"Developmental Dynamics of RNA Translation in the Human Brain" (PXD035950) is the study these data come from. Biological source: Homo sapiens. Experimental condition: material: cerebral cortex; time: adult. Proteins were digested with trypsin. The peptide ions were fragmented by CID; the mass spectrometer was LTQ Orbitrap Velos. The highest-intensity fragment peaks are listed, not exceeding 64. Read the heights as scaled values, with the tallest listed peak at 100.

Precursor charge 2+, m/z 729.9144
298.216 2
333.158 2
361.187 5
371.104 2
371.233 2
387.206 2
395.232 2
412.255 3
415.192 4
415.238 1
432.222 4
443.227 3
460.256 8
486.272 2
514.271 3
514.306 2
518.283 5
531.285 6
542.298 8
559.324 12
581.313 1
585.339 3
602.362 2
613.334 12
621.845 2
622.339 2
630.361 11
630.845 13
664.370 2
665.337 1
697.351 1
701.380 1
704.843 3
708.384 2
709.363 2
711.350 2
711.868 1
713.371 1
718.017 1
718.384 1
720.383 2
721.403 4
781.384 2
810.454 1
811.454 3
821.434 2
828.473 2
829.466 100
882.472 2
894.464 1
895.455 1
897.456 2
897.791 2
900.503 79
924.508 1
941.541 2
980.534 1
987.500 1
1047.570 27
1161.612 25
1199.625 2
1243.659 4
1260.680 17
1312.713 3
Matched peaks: 298.216 [b3], 333.158 [int(NFA)], 361.187 [int(VNF)], 371.233 [y3-H2O], 395.232 [b4-NH3], 412.255 [b4], 415.238 [y7^2], 432.222 [int(VNFA)], 460.256 [int(VVNF)], 518.283 [y4], 542.298 [b5-NH3], 559.324 [b5], 581.313 [y10^2], 602.362 [a6], 613.334 [b6-NH3], 621.845 [y11-H2O^2], 622.339 [y11-NH3^2], 630.361 [b6], 630.845 [y11^2], 721.403 [p-NH3^2], 810.454 [b8-H2O], 811.454 [y7-H2O], 829.466 [y7], 900.503 [y8], 924.508 [b9-NH3], 941.541 [b9], 1047.570 [y9], 1161.612 [y10], 1199.625 [b11], 1243.659 [y11-NH3], 1260.680 [y11], 1312.713 [b12]
Sequence: VVVNFAPTIQ[Deamidated]EIK
Confidence: firm, 98%
Modified residues: deamidation on Q10 | Chemical formula: C68H111N15O20 | Monoisotopic mass: 1457.8130 Da | Mass error: +0.9 ppm | Backbone bonds with an ion: 8 of 12 | Measured neutral mass: 1457.814 Da